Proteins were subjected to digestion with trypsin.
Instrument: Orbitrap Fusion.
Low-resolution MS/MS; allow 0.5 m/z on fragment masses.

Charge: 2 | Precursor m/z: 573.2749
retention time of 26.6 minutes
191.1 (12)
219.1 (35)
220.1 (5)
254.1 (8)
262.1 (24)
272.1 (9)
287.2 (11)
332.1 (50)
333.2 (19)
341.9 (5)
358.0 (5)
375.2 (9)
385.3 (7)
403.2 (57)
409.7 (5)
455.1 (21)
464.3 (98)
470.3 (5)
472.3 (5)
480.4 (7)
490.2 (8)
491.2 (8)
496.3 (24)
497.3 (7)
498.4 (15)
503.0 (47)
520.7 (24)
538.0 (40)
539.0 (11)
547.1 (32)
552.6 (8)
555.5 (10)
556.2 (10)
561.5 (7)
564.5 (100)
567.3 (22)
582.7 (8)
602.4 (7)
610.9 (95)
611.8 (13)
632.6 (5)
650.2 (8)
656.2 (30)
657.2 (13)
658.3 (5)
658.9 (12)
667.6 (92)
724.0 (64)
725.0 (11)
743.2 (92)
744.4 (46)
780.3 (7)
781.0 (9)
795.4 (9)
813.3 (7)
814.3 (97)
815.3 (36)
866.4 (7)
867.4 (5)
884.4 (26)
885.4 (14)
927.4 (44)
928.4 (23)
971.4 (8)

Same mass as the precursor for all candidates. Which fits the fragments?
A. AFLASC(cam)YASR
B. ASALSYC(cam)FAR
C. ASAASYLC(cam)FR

Chosen: A (AFLASC(cam)YASR).

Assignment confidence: firm
Fragment matches: 191.1 a2 | 219.1 b2 | 262.1 y2 | 332.1 b3 | 333.2 y3 | 375.2 a4 | 385.3 b4-H2O | 403.2 b4 | 464.3 y8 2+ | 472.3 b5-H2O | 490.2 b5 | 496.3 y4 | 497.3 y4 isotope | 538.0 y9 2+ | 564.5 parent-H2O 2+ | 650.2 b6 | 656.2 y5 | 657.2 y5 isotope | 743.2 y6 | 744.4 y6 isotope | 795.4 b7-H2O | 813.3 b7 | 814.3 y7 | 815.3 y7 isotope | 866.4 b8-H2O | 884.4 b8 | 885.4 b8 isotope | 927.4 y8 | 928.4 y8 isotope | 971.4 b9